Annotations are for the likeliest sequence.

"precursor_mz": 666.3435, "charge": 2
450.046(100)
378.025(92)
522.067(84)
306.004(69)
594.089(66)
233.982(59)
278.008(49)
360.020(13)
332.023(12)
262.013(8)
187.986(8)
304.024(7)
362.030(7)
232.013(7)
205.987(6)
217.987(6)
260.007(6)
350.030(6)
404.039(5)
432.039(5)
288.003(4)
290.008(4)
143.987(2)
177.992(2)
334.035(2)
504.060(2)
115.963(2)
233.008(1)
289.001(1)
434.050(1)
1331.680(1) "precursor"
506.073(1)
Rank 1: EKASASTVEQGPK (prob. 60%); alternatively something unlisted (prob. 40%)
Measured neutral mass: 1330.672 Da

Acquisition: Proteolysis was carried out with trypsin. MS used: TripleTOF 5600.